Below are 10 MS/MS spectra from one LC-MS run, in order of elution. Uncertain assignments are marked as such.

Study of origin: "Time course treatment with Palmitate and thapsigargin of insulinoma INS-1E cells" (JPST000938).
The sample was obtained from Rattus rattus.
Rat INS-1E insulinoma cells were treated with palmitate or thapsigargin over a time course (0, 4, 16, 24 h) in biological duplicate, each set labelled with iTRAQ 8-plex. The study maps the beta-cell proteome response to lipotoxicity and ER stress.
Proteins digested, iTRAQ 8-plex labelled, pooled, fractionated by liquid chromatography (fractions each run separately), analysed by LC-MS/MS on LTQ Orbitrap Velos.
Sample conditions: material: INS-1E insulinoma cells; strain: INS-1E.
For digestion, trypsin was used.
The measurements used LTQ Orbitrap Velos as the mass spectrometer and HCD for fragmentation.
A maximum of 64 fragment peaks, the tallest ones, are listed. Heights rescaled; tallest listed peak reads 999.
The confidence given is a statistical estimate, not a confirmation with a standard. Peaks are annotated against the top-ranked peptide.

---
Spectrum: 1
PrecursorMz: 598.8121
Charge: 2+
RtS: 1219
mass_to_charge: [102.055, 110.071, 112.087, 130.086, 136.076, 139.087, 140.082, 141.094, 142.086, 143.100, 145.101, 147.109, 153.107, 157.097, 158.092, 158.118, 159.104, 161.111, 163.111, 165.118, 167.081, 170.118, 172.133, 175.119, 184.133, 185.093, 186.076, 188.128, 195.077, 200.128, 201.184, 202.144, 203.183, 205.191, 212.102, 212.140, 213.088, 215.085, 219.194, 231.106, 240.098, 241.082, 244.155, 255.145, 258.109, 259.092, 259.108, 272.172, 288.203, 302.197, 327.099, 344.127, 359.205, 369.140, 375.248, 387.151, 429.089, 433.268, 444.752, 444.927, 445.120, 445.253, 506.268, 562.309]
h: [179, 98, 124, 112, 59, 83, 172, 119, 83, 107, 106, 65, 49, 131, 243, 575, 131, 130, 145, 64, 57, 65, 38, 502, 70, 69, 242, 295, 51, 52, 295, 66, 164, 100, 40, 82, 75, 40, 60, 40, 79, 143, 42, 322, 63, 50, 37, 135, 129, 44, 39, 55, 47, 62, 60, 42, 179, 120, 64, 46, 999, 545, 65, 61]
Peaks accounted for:
175.119: y1
272.172: y2
359.205: y3
506.268: y4
433.268: b1
562.309: b2
158.092: y1-NH3
255.145: y2-NH3
102.055: imm E
112.087: imm R-NH3
Matches:
1) [iTRAQ8plex]-QEEFSPR 0.95
Theoretical neutral mass: 1195.6140 Da

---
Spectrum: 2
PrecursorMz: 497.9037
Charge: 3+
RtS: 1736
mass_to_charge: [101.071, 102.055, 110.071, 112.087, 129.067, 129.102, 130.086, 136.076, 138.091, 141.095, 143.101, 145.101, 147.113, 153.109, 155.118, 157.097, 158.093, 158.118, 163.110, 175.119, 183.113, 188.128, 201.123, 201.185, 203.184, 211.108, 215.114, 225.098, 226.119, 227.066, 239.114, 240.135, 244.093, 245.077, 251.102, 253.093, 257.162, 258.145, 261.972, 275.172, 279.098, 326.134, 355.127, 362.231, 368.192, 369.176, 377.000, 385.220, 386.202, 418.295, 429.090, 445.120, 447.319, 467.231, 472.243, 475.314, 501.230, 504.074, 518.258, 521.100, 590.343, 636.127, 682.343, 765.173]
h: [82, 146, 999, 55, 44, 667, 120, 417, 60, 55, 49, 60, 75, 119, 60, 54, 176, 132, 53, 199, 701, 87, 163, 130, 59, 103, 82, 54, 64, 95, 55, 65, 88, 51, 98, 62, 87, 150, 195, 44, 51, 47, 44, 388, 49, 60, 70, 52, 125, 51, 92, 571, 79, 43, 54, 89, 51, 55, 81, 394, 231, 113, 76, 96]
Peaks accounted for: none made
Matches: unidentified

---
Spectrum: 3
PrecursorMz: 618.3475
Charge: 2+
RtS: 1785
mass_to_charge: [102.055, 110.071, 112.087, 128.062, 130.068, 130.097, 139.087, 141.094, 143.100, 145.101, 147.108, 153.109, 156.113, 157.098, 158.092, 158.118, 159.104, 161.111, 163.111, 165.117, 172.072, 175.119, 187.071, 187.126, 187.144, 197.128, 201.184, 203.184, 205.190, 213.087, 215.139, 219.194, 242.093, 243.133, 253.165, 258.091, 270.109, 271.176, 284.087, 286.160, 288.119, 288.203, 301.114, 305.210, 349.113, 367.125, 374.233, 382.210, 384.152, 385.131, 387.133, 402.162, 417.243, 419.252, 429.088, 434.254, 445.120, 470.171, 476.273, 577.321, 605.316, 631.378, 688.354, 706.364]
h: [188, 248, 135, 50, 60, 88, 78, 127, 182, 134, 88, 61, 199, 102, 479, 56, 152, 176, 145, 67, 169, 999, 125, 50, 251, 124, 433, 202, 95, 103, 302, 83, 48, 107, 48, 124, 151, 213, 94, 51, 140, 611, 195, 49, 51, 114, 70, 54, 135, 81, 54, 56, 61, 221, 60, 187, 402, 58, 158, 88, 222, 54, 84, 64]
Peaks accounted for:
175.119: y1
288.203: y2
417.243: y3
631.378: y5
419.252: b1
476.273: b2
605.316: b3
706.364: b4
158.092: y1-NH3
271.176: y2-NH3
688.354: b4-H2O
577.321: a3
270.109: int GET-H2O
288.119: int GET
102.055: imm E
112.087: imm R-NH3
305.210: tag ion
Matches:
1) [iTRAQ8plex]-NGETIELR 0.85
2) [iTRAQ8plex]-GNETLELR 0.05
Different peptides fit this precursor.
Theoretical neutral mass: 1234.6824 Da

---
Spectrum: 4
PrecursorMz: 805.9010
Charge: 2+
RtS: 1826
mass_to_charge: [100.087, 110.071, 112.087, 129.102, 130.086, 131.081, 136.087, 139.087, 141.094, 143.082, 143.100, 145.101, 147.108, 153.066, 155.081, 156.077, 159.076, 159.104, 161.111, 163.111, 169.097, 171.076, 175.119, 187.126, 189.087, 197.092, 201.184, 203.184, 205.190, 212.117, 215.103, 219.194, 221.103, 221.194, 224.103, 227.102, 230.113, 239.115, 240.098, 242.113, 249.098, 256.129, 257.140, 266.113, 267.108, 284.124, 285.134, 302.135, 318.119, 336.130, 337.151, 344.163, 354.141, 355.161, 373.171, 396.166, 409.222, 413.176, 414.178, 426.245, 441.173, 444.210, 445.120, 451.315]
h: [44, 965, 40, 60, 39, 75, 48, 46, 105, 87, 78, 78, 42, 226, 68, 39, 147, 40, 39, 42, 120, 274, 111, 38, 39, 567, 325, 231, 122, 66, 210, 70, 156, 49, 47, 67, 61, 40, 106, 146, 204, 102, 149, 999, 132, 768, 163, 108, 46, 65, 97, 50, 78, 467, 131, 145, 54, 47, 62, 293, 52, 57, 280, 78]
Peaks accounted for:
451.315: y1
215.103: b2
302.135: b3
373.171: b4
444.210: b5
197.092: b2-H2O
284.124: b3-H2O
355.161: b4-H2O
230.113: int SAA
336.130: int SEH-H2O
354.141: int SEH
396.166: int EHF-H2O
414.178: int EHF
441.173: int SSEH
110.071: imm H
Matches:
1) [Acetyl]-ATSAASSEHFEK[iTRAQ8plex] 0.90
Theoretical neutral mass: 1609.7891 Da

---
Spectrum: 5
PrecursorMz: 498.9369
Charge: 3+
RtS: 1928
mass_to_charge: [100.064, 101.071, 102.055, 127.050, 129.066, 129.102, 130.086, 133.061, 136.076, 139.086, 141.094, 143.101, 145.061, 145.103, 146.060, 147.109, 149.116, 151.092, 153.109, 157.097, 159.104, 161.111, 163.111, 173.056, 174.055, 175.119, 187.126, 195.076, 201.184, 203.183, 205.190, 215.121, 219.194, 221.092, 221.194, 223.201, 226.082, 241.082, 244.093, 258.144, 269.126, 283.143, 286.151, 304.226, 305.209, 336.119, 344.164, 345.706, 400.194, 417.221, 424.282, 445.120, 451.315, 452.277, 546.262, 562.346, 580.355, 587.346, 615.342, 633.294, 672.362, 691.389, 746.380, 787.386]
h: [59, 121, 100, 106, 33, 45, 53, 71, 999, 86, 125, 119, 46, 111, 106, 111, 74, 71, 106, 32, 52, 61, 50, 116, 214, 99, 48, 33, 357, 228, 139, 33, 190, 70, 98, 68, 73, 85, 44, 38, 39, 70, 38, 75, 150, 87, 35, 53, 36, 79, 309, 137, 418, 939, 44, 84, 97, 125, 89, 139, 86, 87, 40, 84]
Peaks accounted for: none made
Matches: no peptide assigned

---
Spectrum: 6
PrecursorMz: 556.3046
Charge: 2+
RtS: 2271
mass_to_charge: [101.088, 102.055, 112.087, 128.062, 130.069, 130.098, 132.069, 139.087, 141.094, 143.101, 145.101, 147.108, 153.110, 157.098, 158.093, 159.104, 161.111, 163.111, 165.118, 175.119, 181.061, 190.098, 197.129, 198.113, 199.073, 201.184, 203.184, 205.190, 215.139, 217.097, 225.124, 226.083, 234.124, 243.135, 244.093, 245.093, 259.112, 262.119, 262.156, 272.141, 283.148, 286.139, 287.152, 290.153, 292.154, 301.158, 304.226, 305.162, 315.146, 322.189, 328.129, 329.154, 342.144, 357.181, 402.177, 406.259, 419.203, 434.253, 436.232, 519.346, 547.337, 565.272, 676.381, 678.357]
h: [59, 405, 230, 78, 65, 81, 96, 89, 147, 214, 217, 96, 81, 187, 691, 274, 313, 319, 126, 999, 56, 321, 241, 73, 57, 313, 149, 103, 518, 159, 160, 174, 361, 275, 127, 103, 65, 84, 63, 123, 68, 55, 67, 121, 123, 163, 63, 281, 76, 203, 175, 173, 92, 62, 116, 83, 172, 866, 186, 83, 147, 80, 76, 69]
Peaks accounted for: none made
Matches: no confident match

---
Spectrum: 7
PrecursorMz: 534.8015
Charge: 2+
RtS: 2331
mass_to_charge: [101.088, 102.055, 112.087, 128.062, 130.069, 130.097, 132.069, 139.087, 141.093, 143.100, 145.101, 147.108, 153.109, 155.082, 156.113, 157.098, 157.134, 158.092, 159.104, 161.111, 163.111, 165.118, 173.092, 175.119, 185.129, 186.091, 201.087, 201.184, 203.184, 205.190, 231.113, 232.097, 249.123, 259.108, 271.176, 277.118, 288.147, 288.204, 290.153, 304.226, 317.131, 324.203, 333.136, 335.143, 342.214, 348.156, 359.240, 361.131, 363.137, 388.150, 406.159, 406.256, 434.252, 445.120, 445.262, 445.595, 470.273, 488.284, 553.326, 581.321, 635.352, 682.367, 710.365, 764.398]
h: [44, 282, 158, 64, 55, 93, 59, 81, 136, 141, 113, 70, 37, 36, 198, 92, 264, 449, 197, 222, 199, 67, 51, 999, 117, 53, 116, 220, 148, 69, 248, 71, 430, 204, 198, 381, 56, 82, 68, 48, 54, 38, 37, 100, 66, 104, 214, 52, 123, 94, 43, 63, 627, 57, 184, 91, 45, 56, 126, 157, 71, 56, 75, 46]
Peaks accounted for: none made
Matches: no reliable match

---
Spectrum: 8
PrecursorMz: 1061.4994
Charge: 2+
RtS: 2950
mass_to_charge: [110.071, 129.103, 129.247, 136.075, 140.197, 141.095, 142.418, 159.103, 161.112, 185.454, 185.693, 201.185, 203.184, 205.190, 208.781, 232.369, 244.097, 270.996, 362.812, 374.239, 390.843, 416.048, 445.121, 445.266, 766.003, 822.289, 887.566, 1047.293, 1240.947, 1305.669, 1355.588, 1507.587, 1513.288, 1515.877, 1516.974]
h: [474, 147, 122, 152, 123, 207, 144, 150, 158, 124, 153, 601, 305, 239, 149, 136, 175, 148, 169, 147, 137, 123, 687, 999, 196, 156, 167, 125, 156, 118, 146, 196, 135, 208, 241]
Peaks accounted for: none made
Matches: unknown

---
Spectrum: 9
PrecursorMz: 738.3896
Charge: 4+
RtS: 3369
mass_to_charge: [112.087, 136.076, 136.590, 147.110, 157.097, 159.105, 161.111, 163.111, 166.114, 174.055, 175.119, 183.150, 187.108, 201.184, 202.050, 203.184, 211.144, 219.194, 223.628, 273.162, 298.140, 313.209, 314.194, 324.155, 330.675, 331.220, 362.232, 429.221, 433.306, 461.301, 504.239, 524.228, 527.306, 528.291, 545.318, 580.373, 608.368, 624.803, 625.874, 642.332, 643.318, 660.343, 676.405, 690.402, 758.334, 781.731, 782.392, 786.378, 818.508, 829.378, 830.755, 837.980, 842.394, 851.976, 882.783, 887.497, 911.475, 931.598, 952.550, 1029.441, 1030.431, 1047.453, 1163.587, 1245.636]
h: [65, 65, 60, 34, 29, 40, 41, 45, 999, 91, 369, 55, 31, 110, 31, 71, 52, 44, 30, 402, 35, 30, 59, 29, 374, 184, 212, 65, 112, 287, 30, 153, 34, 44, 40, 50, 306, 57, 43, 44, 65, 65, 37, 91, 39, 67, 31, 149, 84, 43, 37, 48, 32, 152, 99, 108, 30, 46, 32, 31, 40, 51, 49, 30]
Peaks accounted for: none made
Matches: unidentified

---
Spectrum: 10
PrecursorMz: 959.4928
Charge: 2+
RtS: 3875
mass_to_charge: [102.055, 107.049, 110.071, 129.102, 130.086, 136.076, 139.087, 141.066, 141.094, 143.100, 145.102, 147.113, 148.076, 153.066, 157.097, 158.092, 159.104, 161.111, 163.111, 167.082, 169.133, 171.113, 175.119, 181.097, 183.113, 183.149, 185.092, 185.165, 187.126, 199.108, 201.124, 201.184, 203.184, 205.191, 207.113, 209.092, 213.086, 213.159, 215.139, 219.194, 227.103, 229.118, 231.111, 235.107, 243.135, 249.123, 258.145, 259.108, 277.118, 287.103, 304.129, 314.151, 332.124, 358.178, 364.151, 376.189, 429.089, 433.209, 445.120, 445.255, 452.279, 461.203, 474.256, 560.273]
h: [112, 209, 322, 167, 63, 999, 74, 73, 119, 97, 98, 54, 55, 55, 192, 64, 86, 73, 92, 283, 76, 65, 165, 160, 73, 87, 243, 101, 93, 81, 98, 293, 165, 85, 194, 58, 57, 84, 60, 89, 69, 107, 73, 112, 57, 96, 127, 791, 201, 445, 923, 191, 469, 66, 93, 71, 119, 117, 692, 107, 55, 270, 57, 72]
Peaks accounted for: none made
Matches: no confident match